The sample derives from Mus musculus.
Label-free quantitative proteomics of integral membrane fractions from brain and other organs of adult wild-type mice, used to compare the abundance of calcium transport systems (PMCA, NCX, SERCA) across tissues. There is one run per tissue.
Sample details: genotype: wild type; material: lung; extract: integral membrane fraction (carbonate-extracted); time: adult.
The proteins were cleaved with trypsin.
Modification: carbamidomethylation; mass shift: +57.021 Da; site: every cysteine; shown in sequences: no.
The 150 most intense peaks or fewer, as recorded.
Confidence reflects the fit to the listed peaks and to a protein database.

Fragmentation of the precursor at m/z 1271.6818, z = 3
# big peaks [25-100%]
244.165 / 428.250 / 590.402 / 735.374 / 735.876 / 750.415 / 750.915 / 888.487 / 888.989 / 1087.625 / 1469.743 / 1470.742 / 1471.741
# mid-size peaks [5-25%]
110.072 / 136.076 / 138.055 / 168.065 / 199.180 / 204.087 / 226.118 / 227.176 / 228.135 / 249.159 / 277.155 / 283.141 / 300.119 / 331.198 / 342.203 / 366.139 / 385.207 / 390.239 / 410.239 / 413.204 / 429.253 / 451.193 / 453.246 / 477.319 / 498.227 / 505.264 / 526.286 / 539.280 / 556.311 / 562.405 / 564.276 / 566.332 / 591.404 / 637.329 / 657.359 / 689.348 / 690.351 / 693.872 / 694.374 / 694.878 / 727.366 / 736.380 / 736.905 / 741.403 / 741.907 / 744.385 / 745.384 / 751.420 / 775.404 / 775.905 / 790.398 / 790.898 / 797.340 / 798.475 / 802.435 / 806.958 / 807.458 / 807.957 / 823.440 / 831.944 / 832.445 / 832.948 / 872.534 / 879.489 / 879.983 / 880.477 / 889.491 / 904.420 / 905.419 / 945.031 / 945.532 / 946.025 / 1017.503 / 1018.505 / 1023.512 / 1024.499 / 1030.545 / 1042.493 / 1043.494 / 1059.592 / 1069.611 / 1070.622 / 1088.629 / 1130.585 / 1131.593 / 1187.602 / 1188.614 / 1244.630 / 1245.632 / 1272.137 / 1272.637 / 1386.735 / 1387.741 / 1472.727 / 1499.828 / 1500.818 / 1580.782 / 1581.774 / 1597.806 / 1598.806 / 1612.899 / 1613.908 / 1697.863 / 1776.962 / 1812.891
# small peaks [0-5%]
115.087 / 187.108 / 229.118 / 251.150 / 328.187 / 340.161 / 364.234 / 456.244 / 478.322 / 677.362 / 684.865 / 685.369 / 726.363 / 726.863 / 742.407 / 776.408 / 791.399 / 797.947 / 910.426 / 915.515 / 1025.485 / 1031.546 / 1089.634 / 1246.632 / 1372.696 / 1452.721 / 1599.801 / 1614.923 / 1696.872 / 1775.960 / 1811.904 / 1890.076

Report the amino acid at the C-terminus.
Lysine (K).

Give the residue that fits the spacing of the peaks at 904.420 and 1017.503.
The gap equals 113.083 and corresponds to leucine or isoleucine (L/I), which has a residue mass of 113.084.

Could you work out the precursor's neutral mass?
Result 3812.024 Da; calc: (m/z − 1.00728) × 3.

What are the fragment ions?
y2 244.165
y3 331.198
y4 428.250
y5 556.311
y6 657.359
y7 744.385
y8 904.420
y9 1017.503
y10 1130.585
y11 1187.602
y12 1244.630
y13 1372.696
y14 1469.743
y14(2+) 735.374
y15 1597.806
y16 1696.872
y17 1811.904
b2 227.176
b4 477.319
b5 590.402
b8 872.534
b10 1087.625
b13 1386.735
b13(2+) 693.872
b14 1499.828
b14(2+) 750.415
b15 1612.899
b15(2+) 806.958
b16 1775.960
b16(2+) 888.487
b17(2+) 945.031
y4-H2O 410.239
y5-NH3 539.280
y7-NH3 727.366
y14-NH3 1452.721
y14-H2O(2+) 726.363
y14-NH3(2+) 726.863
y15-NH3 1580.782
y15-H2O(2+) 790.398
y15-NH3(2+) 790.898
b10-H2O 1069.611
b13-H2O(2+) 684.865
b14-H2O(2+) 741.403
b15-H2O(2+) 797.947
b16-H2O(2+) 879.489
b16-NH3(2+) 879.983
a2 199.180
a5 562.405
internal QP 226.118
internal VQ 228.135
internal DL 229.118
internal LY-CO 249.159
internal IH 251.150
internal LY 277.155
internal PGQ 283.141
internal PSD 300.119
internal LDV 328.187
internal PQGG 340.161
internal DLL 342.203
internal LIH 364.234
internal LLY 390.239
internal PSDL 413.204
internal VQPQ 453.246
internal LDVQ 456.244
internal DLLY 505.264
internal PSDLL 526.286
internal PQGGLL 566.332
internal PSDLLY 689.348
imm H 110.072
imm Y 136.076
y4 13C 429.253
b4 13C 478.322
b5 13C 591.404
b13-H2O(2+) 13C 685.369
internal PSDLLY 13C 690.351
b13(2+) 13C 694.374
b13(2+) 13C2 694.878
y14(2+) 13C 735.876
y14(2+) 13C2 736.380
b14-H2O(2+) 13C 741.907
b14-H2O(2+) 13C2 742.407
y7 13C 745.384
b14(2+) 13C 750.915
b14(2+) 13C2 751.420
y15-NH3(2+) 13C 791.399
b15(2+) 13C 807.458
b15(2+) 13C2 807.957
b16-NH3(2+) 13C 880.477
b16(2+) 13C 888.989
b16(2+) 13C2 889.491
y8 13C 905.419
b17(2+) 13C 945.532
b17(2+) 13C2 946.025
y9 13C 1018.505
b10-H2O 13C 1070.622
b10 13C 1088.629
b10 13C2 1089.634
y10 13C 1131.593
y11 13C 1188.614
y12 13C 1245.632
y12 13C2 1246.632
b13 13C 1387.741
y14 13C 1470.742
y14 13C2 1471.741
y15-NH3 13C 1581.774
y15 13C 1598.806
y15 13C2 1599.801
b15 13C 1613.908
b15 13C2 1614.923
y16 13C 1697.863
b16 13C 1776.962

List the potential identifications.
LLIHIPGQSQPSDLLYILDVQPQGGLLCSTQPSPK - very high

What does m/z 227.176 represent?
The m/z 227.176 peak is b2, meaning the first 2 residues (LL), charge 1+.

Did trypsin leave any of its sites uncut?
None were missed.

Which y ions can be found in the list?
y2, y3, y4, y5, y6, y7, y8, y9, y10, y11, y12, y13, y14, y15, y16 and y17.

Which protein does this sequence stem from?
Integrin alpha-IIb (Itga2b, Q9QUM0), residues 829 to 863 (other genes whose proteins hold it: 1).